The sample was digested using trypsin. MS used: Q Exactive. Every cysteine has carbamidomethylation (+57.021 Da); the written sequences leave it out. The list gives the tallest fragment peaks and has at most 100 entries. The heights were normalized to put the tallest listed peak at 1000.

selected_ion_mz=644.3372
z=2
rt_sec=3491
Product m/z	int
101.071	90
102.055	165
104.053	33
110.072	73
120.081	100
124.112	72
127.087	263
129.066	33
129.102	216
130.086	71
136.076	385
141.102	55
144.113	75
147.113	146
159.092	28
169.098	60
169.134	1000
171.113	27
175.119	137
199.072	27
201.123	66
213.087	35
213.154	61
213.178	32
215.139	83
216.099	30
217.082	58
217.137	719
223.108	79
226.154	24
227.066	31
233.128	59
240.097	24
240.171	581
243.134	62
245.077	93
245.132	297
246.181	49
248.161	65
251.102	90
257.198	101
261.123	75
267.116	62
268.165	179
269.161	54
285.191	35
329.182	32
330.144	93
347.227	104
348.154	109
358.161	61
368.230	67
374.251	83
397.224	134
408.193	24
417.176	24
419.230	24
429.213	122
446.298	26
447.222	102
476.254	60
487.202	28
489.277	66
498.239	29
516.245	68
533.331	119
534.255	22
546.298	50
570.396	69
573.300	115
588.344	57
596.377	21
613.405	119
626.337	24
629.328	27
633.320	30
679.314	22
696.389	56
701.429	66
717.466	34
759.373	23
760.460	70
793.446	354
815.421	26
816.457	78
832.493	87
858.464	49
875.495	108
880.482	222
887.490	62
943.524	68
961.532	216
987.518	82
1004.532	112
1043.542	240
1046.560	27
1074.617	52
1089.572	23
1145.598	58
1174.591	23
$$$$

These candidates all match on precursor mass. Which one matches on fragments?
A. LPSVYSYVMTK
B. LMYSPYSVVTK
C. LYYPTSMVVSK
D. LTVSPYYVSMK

Which one? B, LMYSPYSVVTK. Series b and y, matched ions: 3 for A, 13 for B, 2 for C and 3 for D.

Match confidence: confident, 99%
Peak labels:
104.053: imm M
129.102: y1-H2O
130.086: y1-NH3
136.076: imm Y
147.113: y1
217.137: a2
245.132: b2
248.161: y2
330.144: internal YSP-H2O
347.227: y3
348.154: internal YSP
397.224: y7++
408.193: b3
446.298: y4
447.222: internal PYSV
533.331: y5
696.389: y6
793.446: y7
880.482: y8
1043.542: y9
1174.591: y10